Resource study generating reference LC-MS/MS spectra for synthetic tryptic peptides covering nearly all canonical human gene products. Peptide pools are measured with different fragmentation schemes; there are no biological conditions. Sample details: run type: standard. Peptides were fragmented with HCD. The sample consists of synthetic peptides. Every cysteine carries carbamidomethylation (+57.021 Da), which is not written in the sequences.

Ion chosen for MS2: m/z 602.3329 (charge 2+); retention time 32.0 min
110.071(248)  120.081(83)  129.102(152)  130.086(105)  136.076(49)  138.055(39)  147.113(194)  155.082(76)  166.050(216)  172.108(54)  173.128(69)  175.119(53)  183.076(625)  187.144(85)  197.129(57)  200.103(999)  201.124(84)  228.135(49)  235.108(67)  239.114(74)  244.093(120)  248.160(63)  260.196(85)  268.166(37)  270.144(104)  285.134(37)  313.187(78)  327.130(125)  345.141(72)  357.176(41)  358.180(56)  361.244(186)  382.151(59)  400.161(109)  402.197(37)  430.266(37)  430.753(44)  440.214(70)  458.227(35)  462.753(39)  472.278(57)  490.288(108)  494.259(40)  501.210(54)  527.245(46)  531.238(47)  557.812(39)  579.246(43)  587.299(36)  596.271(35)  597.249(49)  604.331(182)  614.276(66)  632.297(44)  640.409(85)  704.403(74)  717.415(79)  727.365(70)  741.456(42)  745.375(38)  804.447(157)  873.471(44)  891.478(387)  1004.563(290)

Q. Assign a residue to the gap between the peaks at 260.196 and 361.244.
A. Gap 101.048: threonine (T), residue mass 101.048.

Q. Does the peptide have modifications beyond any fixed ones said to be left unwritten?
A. No modification to report.

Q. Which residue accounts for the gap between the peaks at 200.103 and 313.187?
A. Gap: 113.084 | Match: leucine or isoleucine (L/I) | Residue mass: 113.084

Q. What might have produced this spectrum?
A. AQLSSLNETIK
Match probability: 0.99

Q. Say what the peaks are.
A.
y1: 147.113
y2: 260.196
y3: 361.244
y4: 490.288
y5: 604.331
y6: 717.415
y7: 804.447
y8: 891.478
y9: 1004.563
b2: 200.103
b3: 313.187
y1-H2O: 129.102
y1-NH3: 130.086
y4-H2O: 472.278
y5-NH3: 587.299
y8-H2O: 873.471
y10-H2O^2: 557.812
b2-NH3: 183.076
a2: 172.108
internal LS-CO: 173.128
internal LS: 201.124
internal LN: 228.135
internal NE: 244.093
internal NET-H2O: 327.130
internal NET: 345.141
internal LNE: 357.176
internal SSLN: 402.197
internal LNET: 458.227

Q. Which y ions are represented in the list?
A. y1, y2, y3, y4, y5, y6, y7, y8 and y9.

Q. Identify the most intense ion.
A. m/z 200.103 corresponds to b2, i.e. the first 2 residues (AQ), charge 1+.

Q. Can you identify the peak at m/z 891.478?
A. Peak at m/z 891.478, assigned y8: the last 8 residues (SSLNETIK), charge 1+.